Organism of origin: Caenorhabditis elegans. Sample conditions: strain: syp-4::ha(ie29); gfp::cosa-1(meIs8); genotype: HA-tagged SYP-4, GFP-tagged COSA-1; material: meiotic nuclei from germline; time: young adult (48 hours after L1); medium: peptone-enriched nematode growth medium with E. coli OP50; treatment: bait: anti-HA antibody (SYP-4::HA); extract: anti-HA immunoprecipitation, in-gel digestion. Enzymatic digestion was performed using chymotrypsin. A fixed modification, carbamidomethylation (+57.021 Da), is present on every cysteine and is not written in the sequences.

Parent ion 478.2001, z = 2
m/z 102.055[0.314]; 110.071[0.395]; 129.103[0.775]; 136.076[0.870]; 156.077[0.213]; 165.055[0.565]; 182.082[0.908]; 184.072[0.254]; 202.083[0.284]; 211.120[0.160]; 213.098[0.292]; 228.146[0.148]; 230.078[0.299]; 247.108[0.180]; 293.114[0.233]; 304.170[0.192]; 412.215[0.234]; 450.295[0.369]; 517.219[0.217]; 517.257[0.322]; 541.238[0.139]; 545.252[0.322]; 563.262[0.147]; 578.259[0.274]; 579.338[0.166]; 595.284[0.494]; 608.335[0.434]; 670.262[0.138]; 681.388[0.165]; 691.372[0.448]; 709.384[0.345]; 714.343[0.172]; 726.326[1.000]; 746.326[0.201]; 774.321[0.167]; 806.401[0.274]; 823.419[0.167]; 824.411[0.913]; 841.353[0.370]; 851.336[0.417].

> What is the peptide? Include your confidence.
#1 NDMRQEY - 99%

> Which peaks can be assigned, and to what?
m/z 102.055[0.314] immonium E; 110.071[0.395] n/a; 129.103[0.775] n/a; 136.076[0.870] immonium Y; 156.077[0.213] n/a; 165.055[0.565] n/a; 182.082[0.908] y1; 184.072[0.254] n/a; 202.083[0.284] a2; 211.120[0.160] n/a; 213.098[0.292] n/a; 228.146[0.148] n/a; 230.078[0.299] b2; 247.108[0.180] n/a; 293.114[0.233] y2-H2O; 304.170[0.192] n/a; 412.215[0.234] n/a; 450.295[0.369] n/a; 517.219[0.217] b4; 517.257[0.322] n/a; 541.238[0.139] n/a; 545.252[0.322] internal-MRQE; 563.262[0.147] n/a; 578.259[0.274] y4-NH3; 579.338[0.166] n/a; 595.284[0.494] y4; 608.335[0.434] n/a; 670.262[0.138] n/a; 681.388[0.165] n/a; 691.372[0.448] n/a; 709.384[0.345] n/a; 714.343[0.172] n/a; 726.326[1.000] y5; 746.326[0.201] a6; 774.321[0.167] b6; 806.401[0.274] n/a; 823.419[0.167] n/a; 824.411[0.913] n/a; 841.353[0.370] y6; 851.336[0.417] n/a.

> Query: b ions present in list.
b2, b4 and b6.

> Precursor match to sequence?
That is an error of -0.9 ppm, since the calculated m/z is 478.2005.

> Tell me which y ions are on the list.
y1, y4, y5 and y6.